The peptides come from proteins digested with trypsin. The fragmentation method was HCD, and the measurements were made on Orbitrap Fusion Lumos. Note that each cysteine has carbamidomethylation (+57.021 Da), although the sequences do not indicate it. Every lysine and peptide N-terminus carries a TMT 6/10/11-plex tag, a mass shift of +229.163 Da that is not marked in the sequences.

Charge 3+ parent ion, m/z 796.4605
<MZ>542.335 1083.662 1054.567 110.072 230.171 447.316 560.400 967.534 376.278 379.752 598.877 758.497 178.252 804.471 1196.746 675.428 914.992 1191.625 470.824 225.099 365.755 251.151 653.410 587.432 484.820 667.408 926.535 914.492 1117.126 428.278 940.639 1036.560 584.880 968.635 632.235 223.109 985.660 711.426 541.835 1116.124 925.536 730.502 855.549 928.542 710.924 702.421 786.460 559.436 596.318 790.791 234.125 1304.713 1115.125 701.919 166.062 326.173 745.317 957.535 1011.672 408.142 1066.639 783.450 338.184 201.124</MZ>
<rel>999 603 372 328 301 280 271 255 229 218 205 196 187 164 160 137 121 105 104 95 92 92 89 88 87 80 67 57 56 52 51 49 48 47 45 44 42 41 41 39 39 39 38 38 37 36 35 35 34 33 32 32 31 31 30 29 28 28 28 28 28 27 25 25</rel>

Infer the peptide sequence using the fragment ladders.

At charge 3+, a precursor m/z of 796.4605 gives a neutral mass of 2386.360 Da.

y series, read from the C-terminus, starting from water plus a proton (19.018):
y1 376.278: +357.260 = K(+229.16)
y2 447.316: +71.038 = A
y3 560.400: +113.084 = L/I
y4 675.428: +115.028 = D
y5 804.471: +129.043 = E
y6 967.534: +163.063 = Y
y7 1054.567: +87.033 = S
y8 1191.625: +137.058 = H
y9 1304.713: +113.088 = L/I
Final y -> MH+: 1082.65 = an open gap

In the b series, reading runs from the N-terminus and begins at a proton (1.007):
b1 587.432: +586.425 = K(+229.16) with the terminal +229.16
b3 758.497: +171.065 = possibly G + N
b4 855.549: +97.052 = P
b5 968.635: +113.086 = L/I
b6 1083.662: +115.027 = D
b7 1196.746: +113.084 = L/I

What the steps support is K(171.065 Da)PLDLHSYEDLAK; they leave the rest open. L is written for L/I.

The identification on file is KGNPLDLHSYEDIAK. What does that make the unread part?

GN accounts for the 171.065 gap (calc. 171.064).
Peptide mass: 2386.346 Da (calculated).

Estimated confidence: confident
Peak identities: immonium H at 110.072, HS internal at 225.099, whole tag at 230.171, LH internal at 251.151, PLD internal at 326.173, LHS internal at 338.184, y(1) at 376.278, b(3)(2+) at 379.752, YED internal at 408.142, b(4)(2+) at 428.278, y(2) at 447.316, b(5)(2+) at 484.820, b(6)(2+) at 542.335, a(1) at 559.436, y(3) at 560.400, b(1) at 587.432, y(8)(2+) at 596.318, b(7)(2+) at 598.877, b(8)(2+) at 667.408, y(4) at 675.428, b(9)-H2O(2+) at 701.919, b(9)-H2O(2+) isotope at 702.421, b(9)(2+) at 710.924, b(9)(2+) isotope at 711.426, a(3) at 730.502, b(3) at 758.497, b(10)-H2O(2+) at 783.450, y(5)-H2O at 786.460, parent-NH3(3+) at 790.791, y(5) at 804.471, b(4) at 855.549, b(12)(2+) at 914.492, b(12)(2+) isotope at 914.992, a(5) at 940.639, y(6) at 967.534, b(5) at 968.635, y(7)-H2O at 1036.560, y(7) at 1054.567, b(6)-NH3 at 1066.639, b(6) at 1083.662, y(8) at 1191.625, b(7) at 1196.746, y(9) at 1304.713